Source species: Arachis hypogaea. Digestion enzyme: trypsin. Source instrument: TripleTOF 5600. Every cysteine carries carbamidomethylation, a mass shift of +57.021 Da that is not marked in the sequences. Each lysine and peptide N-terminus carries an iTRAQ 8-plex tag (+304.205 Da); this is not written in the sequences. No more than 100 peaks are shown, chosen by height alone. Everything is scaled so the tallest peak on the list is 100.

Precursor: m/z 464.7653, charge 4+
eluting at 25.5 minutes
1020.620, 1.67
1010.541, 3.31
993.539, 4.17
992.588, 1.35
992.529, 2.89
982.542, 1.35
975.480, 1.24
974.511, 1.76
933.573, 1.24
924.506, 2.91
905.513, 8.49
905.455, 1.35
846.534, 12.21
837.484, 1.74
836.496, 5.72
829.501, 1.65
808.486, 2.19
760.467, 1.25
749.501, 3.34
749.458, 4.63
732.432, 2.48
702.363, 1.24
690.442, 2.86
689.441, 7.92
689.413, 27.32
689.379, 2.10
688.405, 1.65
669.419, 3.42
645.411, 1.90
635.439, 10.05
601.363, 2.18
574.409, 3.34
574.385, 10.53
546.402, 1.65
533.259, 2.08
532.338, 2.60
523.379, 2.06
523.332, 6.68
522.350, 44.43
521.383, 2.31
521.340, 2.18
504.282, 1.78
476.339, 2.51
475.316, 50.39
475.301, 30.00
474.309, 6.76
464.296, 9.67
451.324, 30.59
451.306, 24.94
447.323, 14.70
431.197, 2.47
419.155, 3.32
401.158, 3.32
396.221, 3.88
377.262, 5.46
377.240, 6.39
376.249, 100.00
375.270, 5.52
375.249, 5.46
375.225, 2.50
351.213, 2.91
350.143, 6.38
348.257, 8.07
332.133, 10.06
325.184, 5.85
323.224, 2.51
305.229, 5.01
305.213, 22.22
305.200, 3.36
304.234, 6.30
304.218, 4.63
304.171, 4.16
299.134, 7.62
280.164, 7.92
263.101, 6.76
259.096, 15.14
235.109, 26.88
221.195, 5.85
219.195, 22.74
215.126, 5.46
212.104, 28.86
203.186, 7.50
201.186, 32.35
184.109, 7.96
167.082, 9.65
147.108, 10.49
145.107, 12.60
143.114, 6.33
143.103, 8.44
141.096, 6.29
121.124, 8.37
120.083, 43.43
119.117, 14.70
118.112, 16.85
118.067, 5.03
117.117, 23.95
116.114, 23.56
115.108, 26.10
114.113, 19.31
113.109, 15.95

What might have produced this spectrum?
AVVDFSSPNIAK [0.99]

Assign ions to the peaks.
113.109 → reporter
114.113 → reporter
115.108 → reporter
116.114 → reporter
117.117 → reporter
118.112 → reporter
119.117 → reporter
184.109 → int. PN-CO
212.104 → int. PN
235.109 → int. FS
263.101 → int. DF
299.134 → int. SPN
305.213 → cleaved tag
325.184 → int. PNI
348.257 → a1
375.249 → y4++
376.249 → b1
396.221 → int. PNIA
447.323 → a2
451.324 → y1
475.316 → b2
522.350 → y2
546.402 → a3
574.385 → b3
635.439 → y3
689.413 → b4
808.486 → a5
829.501 → y5-NH3
836.496 → b5
846.534 → y5
905.513 → b6-H2O
933.573 → y6
992.529 → b7-H2O
1010.541 → b7